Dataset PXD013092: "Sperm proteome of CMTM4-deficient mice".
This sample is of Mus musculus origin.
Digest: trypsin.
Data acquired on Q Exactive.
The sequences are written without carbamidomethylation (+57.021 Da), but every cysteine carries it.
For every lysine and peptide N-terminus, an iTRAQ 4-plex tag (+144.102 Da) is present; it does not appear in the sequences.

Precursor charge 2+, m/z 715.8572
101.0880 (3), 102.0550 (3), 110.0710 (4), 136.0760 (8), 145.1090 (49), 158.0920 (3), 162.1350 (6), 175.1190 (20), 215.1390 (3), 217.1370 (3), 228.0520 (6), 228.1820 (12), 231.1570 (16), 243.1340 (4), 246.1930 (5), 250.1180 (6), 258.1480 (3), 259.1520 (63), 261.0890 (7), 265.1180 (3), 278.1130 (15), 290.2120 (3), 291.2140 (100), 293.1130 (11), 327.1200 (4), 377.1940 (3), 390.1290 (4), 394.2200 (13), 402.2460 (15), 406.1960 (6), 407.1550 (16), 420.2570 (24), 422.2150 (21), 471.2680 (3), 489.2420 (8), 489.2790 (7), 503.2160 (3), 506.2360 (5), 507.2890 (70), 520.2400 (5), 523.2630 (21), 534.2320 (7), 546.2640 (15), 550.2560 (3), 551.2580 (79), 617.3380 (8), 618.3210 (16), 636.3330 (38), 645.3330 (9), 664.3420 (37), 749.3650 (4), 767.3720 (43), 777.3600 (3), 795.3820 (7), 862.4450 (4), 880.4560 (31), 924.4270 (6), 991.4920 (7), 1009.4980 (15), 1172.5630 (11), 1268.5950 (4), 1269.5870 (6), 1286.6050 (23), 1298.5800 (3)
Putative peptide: NYELMESEK
Confidence in the match: high
Modifications: only the fixed ones
Formula: C56[13C]6H99N13[15N]2O21S
Monoisotopic mass: 1429.7003 Da
Precursor error: -0.3 ppm
Share of listed intensity explained: 78%
Bond coverage: 8 of 8
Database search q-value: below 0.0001
Protein: Erlin-2 (Erlin2, Q8BFZ9)
Residues: 182-190
Taxon: Mus musculus
Measured neutral mass: 1429.700 Da
Residues whose order the peaks leave open: none
What each peak is:
101.0880 3 none
102.0550 3 Imm-E
110.0710 4 none
136.0760 8 Imm-Y
145.1090 49 tag ion
158.0920 3 none
162.1350 6 none
175.1190 20 none
215.1390 3 int. EL-CO
217.1370 3 none
228.0520 6 none
228.1820 12 none
231.1570 16 a1+
243.1340 4 int. EL
246.1930 5 none
250.1180 6 none
258.1480 3 none
259.1520 63 b1+
261.0890 7 int. ME
265.1180 3 int. YE-CO
278.1130 15 none
290.2120 3 none
291.2140 100 y1+
293.1130 11 int. YE
327.1200 4 none
377.1940 3 none
390.1290 4 none
394.2200 13 a2+
402.2460 15 y2-H2O+
406.1960 6 int. YEL
407.1550 16 none
420.2570 24 y2+
422.2150 21 b2+
471.2680 3 none
489.2420 8 none
489.2790 7 y3-H2O+
503.2160 3 int. ELME
506.2360 5 none
507.2890 70 y3+
520.2400 5 none
523.2630 21 a3+
534.2320 7 b3-NH3+
546.2640 15 none
550.2560 3 none
551.2580 79 b3+
617.3380 8 none
618.3210 16 y4-H2O+
636.3330 38 y4+
645.3330 9 none
664.3420 37 b4+
749.3650 4 y5-H2O+
767.3720 43 y5+
777.3600 3 none
795.3820 7 b5+
862.4450 4 y6-H2O+
880.4560 31 y6+
924.4270 6 b6+
991.4920 7 y7-H2O+
1009.4980 15 y7+
1172.5630 11 y8+
1268.5950 4 none
1269.5870 6 none
1286.6050 23 none
1298.5800 3 none